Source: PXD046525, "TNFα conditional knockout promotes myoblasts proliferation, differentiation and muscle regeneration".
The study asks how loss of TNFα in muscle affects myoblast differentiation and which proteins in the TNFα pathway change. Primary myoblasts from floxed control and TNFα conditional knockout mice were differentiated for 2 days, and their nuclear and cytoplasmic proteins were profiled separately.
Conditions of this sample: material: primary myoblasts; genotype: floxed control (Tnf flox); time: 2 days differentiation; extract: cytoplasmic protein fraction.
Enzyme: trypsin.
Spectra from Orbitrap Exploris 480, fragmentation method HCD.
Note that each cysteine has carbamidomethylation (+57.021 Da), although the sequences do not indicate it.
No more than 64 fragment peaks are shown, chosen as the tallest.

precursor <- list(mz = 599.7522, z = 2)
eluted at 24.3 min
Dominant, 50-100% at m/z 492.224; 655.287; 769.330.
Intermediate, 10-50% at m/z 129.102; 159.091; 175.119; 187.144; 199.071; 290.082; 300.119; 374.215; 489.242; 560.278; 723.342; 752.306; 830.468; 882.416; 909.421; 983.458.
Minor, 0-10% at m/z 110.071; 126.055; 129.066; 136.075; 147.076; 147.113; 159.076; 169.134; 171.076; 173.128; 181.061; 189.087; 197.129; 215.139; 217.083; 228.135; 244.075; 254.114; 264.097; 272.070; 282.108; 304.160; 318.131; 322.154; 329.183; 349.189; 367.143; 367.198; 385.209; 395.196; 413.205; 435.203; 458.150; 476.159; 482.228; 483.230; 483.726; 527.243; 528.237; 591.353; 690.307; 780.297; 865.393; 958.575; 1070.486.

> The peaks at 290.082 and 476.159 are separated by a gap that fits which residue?
The gap comes to 186.077. The residue that fits is tryptophan (W), residue mass 186.079.

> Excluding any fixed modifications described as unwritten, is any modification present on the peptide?
Yes, deamidation on N6.

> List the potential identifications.
ECWYAN[Deamidated]GAAR (99%)

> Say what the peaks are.
136.08 (immonium Y), 159.09 (immonium W), 175.12 (y1), 272.07 (b2-18), 290.08 (b2), 374.22 (y4), 458.15 (b3-18), 476.16 (b3), 489.24 (y5), 560.28 (y6), 723.34 (y7), 909.42 (y8)

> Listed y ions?
y1, y4, y5, y6, y7 and y8.

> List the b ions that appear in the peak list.
b2 and b3.

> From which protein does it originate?
TGF-beta receptor type-1 (Tgfbr1, Q64729), residues 473 to 482 (not unique: other genes encoding it, 2).